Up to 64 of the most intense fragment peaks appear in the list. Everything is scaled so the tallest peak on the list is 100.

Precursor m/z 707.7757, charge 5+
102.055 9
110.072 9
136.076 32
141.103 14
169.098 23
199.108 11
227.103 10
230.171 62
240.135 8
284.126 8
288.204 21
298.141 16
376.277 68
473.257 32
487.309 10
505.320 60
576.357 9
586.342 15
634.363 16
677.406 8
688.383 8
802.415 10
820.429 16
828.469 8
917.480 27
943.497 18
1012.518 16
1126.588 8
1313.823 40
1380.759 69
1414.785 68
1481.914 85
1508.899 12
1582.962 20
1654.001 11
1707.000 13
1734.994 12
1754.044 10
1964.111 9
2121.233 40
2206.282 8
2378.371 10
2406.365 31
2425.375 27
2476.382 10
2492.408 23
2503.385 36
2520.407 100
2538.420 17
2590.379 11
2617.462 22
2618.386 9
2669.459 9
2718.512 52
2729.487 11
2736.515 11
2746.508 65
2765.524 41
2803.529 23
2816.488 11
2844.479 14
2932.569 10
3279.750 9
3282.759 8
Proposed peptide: (tmt)-AGDLLEDS(ph)PK(tmt)RPK(tmt)EAENPEGEEK(tmt), 95%
Monoisotopic mass: 3533.8426 Da
Bond coverage: 11 of 22
Protein: Hepatoma-derived growth factor (HDGF, P51858)
Position in protein: 158-180
Protein's organism: Homo sapiens
Interpreted peaks: 102.055 imm(E), 199.108 PE-CO internal, 227.103 PE internal, 230.171 whole tag, 284.126 PEG internal, 376.277 y1, 473.257 b3, 487.309 y2-H2O, 505.320 y2, 586.342 b4, 634.363 y3, 802.415 y5-H2O, 820.429 y5, 828.469 b6, 917.480 y6, 943.497 b7, 1012.518 b8-H3PO4, 2206.282 b14-H3PO4, 2406.365 b16-H3PO4, 2425.375 y15, 2520.407 b17-H3PO4, 2590.379 a17, 2617.462 b18-H3PO4, 2618.386 b17, 2746.508 b19-H3PO4, 2803.529 b20-H3PO4, 2816.488 a19, 2844.479 b19, 2932.569 b21-H3PO4

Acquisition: Source organism: Homo sapiens. Experimental condition: strain: iPSC line with NKX2-1 GFP and SFTPC tdTomato reporters; material: iPSC-derived alveolar epithelial type 2 cells; genotype: doxycycline-inducible KRAS G12D in AAVS1; extract: whole proteome; tmt mix: doxycycline vs vehicle. Protein cleavage by trypsin. The spectra were recorded on Q Exactive HF-X. Fragment peaks have been charge-reduced to 1+ wherever their charge could be determined.